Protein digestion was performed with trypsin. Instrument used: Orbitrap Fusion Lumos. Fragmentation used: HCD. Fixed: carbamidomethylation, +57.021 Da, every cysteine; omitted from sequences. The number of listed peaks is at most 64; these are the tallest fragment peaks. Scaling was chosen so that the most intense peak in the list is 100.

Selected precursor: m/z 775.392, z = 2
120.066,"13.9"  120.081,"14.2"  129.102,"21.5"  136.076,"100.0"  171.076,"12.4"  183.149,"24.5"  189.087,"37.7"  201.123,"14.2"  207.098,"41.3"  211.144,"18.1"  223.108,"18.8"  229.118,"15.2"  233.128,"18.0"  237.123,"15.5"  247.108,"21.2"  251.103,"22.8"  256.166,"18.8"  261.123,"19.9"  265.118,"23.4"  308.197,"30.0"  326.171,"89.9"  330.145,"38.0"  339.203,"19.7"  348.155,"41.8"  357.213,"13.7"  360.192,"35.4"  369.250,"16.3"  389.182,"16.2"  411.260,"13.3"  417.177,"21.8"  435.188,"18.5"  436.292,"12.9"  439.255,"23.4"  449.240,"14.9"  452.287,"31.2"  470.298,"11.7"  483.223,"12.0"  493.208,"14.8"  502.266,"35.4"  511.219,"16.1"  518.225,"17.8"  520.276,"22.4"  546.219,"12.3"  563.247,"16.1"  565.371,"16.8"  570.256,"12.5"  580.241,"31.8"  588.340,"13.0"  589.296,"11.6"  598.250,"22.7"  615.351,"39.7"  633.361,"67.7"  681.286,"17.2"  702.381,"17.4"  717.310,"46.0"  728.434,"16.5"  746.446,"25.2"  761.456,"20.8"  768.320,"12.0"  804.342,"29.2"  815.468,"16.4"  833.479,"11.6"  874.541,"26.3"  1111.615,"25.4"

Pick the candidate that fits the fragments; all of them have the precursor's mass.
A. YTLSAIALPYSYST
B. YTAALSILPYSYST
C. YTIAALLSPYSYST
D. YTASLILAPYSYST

Option C: YTIAALLSPYSYST. Series b and y, matched ions: 5 for A, 6 for B, 10 for C and 5 for D.

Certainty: 99%
Peak assignments:
* 120.07 = y1
* 136.08 = immonium Y
* 189.09 = y2-H2O
* 207.10 = y2
* 237.12 = a2
* 247.11 = b2-H2O
* 256.17 = internal-IAA
* 265.12 = b2
* 330.15 = internal-SPY-H2O
* 348.16 = internal-SPY
* 357.21 = internal-TIAA
* 360.19 = b3-H2O
* 369.25 = internal-IAAL
* 411.26 = internal-LLSP
* 435.19 = internal-SPYS
* 449.24 = b4
* 502.27 = b5-H2O
* 511.22 = internal-PYSY
* 520.28 = b5
* 598.25 = internal-PYSYS
* 615.35 = b6-H2O
* 633.36 = b6
* 717.31 = y6
* 728.43 = b7-H2O
* 746.45 = b7
* 804.34 = y7
* 815.47 = b8-H2O
* 833.48 = b8